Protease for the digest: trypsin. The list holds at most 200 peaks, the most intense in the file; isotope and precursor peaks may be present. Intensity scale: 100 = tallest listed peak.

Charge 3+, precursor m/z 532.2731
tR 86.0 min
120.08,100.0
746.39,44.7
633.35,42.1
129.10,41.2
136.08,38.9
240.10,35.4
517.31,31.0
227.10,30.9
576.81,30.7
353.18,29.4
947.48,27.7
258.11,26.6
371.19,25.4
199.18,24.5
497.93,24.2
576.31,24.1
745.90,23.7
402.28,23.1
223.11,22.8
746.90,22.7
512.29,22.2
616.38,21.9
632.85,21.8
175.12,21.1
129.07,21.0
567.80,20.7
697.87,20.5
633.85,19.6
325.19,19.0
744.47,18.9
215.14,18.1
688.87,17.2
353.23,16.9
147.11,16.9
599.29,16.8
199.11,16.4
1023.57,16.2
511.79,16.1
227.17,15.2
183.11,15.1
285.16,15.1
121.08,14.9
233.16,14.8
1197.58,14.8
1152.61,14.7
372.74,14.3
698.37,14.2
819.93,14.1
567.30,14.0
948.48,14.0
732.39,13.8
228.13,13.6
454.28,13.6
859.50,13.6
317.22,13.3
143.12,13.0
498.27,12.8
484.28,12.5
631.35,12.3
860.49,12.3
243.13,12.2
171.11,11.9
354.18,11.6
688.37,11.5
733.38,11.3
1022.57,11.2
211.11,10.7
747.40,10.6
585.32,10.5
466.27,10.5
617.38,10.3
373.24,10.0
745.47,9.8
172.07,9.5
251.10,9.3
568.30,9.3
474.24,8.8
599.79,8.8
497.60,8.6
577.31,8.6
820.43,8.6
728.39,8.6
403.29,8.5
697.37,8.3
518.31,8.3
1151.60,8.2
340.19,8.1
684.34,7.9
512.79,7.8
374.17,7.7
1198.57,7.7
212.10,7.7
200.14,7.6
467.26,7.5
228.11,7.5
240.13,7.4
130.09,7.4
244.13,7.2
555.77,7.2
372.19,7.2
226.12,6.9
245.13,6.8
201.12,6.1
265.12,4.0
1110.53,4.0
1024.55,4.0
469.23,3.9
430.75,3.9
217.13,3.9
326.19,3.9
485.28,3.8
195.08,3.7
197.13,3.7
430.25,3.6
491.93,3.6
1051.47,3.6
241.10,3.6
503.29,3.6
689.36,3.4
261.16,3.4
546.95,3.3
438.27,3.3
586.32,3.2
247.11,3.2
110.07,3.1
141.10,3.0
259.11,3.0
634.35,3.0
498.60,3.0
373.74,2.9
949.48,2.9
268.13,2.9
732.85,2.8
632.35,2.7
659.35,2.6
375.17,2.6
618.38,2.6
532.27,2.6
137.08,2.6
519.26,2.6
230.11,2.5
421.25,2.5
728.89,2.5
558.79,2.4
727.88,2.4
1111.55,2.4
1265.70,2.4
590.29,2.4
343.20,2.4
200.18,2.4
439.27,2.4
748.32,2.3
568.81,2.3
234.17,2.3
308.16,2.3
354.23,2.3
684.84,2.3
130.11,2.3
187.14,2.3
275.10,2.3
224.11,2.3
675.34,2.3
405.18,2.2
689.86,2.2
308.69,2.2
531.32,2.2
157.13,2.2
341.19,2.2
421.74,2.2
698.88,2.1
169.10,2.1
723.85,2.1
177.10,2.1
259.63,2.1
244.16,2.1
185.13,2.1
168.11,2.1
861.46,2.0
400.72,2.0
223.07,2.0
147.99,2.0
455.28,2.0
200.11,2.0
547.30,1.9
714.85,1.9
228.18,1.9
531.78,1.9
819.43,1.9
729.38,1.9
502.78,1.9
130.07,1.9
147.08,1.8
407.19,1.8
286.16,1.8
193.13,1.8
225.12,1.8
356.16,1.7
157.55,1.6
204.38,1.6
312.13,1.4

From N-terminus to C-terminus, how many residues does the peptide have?
The peptide is 14 residues long.

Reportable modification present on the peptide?
No modification to report.

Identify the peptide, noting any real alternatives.
LNGLSYSQFMHGLK
Confidence: very high, 99%

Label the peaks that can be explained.
m/z 120.08: imm. F
m/z 129.10: y1-H2O
m/z 136.08: imm. Y
m/z 947.48: y8
m/z 147.11: y1
m/z 599.29: y10(2+)
m/z 285.16: b3
m/z 121.08: imm. F iso1
m/z 1197.58: y10
m/z 948.48: y8 iso1
m/z 732.39: y6
m/z 228.13: b2
m/z 454.28: y4
m/z 317.22: y3
m/z 211.11: b2-NH3
m/z 585.32: y5
m/z 474.24: y8(2+)
m/z 599.79: y10(2+) iso1
m/z 684.34: y12(2+)
m/z 200.14: a2
m/z 130.09: y1-NH3
m/z 555.77: y9(2+)
m/z 1110.53: y9
m/z 586.32: y5 iso1
m/z 110.07: imm. H
m/z 949.48: y8 iso2
m/z 268.13: b3-NH3
m/z 732.85: y13-NH3(2+)
m/z 137.08: imm. Y iso1
m/z 590.29: y10-H2O(2+)
m/z 684.84: y12(2+) iso1
m/z 130.11: y1-H2O iso1
m/z 675.34: y12-H2O(2+)
m/z 455.28: y4 iso1
m/z 286.16: b3 iso1